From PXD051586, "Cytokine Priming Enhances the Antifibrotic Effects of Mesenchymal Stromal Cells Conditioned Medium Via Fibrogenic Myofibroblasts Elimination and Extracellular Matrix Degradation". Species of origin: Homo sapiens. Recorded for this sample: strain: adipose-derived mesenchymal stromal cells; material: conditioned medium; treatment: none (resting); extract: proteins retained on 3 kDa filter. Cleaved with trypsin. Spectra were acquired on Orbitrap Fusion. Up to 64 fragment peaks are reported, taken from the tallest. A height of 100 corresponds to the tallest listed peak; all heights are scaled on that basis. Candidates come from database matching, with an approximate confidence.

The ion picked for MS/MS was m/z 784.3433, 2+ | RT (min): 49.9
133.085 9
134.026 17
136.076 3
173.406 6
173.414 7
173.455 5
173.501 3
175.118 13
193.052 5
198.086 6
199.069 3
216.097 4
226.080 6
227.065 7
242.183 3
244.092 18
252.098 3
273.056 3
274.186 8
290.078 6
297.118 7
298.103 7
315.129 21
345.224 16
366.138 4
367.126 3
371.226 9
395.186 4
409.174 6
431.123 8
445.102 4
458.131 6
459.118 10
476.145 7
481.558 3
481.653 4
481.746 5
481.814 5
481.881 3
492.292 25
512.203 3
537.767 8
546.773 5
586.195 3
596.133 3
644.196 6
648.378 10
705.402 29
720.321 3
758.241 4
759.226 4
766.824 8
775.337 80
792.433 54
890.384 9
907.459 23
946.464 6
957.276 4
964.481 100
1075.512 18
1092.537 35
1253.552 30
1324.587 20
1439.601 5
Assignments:
y10: 964.48
parent-H2O^2: 775.34
y8: 792.43
y11: 1092.54
y12: 1253.55
y7: 705.40
y4: 492.29
y9: 907.46
b3: 315.13
y13: 1324.59
b2: 244.09
y11-NH3: 1075.51
y3: 345.22
y1: 175.12
b4-NH3: 459.12
y6: 648.38
y2: 274.19
y11-H2O^2: 537.77
b2-NH3: 227.07
b3-NH3: 298.10
b4: 476.15
b3-H2O: 297.12
b2-H2O: 226.08
C[+58.0055]Q internal: 290.08
y10-H2O: 946.46
b4-H2O: 458.13
b6-NH3: 644.20
y11^2: 546.77
b7-H2O: 758.24
b7-NH3: 759.23
a2: 216.10
b5-H2O: 586.20
Candidates, best first: {"QDAC[+58.0055]QGDSGGVFAVR": "99%"}
Formula: C63H98N20O25S
Calculated mass: 1566.6733 Da
Precursor mass error: -0.8 ppm
Explained intensity: 78%
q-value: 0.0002
Protein: Complement C1r subcomponent (C1R, P00736)
Protein positions: 647-661
Measured neutral mass: 1566.672 Da
Residues the ladder does not order: Q1-D2, G10-V11